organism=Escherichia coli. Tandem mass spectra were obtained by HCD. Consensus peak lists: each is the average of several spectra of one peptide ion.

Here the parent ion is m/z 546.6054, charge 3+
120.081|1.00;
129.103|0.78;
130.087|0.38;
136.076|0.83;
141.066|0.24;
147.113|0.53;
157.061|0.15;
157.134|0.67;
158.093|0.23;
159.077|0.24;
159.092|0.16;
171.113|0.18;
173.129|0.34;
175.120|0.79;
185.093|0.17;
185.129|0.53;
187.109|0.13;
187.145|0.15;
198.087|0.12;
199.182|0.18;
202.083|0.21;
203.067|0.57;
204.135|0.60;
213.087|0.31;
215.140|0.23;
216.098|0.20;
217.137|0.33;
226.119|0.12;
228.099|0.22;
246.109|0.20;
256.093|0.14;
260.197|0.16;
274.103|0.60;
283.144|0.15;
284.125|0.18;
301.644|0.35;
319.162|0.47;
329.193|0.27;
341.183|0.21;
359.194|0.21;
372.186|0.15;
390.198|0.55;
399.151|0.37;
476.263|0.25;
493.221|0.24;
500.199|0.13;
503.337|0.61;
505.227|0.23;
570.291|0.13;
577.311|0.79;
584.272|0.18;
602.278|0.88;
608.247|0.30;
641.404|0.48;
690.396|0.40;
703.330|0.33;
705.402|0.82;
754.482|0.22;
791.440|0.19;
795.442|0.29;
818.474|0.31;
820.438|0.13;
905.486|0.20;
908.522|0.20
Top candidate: LASNTTFTVTPDAN(deam)GK
Conf.: almost certain, 99%
Mods: deamidation on N14; Formula: C70H112N18O27; Theoretical neutral mass: 1636.7944 Da; Protein match: Flagellar hook-associated protein 1 (flgK, P33235); Taxon: Escherichia coli; Stretches of unproven order: L1-A2, S3-V9
Labelled peaks: 120.08 Imm-F | 129.10 y1-H2O | 130.09 y1-NH3 | 147.11 y1 | 157.13 a2 | 185.13 b2 | 187.11 y2-NH3 | 204.14 y2 | 284.13 internal PDA | 301.64 y6++ | 319.16 y3 | 372.19 y4-H2O | 390.20 y4 | 399.15 internal PDAN(deam) | 505.23 y5 | 570.29 b6-H2O | 584.27 y6-H2O | 602.28 y6 | 703.33 y7